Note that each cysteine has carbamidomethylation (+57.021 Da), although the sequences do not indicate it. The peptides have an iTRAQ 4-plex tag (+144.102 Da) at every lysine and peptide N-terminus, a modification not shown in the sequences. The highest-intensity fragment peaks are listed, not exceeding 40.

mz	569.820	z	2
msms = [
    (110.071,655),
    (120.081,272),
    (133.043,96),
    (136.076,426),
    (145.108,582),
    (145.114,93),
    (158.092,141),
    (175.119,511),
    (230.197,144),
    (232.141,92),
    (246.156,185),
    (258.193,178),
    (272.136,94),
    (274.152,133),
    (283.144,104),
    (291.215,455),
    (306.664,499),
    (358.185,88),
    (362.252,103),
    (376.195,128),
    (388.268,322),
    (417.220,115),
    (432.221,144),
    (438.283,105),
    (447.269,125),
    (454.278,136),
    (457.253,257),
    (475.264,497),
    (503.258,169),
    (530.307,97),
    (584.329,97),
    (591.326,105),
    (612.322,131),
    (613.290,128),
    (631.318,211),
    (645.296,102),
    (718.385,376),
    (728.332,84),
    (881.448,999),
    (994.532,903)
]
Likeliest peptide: IYSTLAGNR (0.99)
Molecular formula: C47[13C]3H83N14[15N]O15
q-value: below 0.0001
From protein: Electrogenic aspartate/glutamate antiporter SLC25A13, mitochondrial (Slc25a13, Q9QXX4)
Residues: 236-244
Taxon: Mus musculus
Precursor neutral mass: 1137.625 Da
Stretches of unproven order: S3-T4, A6-N8
Ion assignments: 881.448: y8; 145.108: intact tag; 175.119: y1; 136.076: immonium Y; 718.385: y7; 258.193: b1; 230.197: a1; 432.221: y8-H2O++; 158.092: y1-NH3; 417.220: y4; 591.326: b4-H2O; 530.307: y5; 272.136: y2-NH3

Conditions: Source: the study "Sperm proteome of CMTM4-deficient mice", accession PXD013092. The sample under study is from Mus musculus. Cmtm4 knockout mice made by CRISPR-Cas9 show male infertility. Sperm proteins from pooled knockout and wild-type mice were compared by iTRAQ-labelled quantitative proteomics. Sample conditions: material: sperm; itraq mix: Cmtm4 knockout and wild type. Protein digestion was performed with trypsin. The measurements were made on Q Exactive.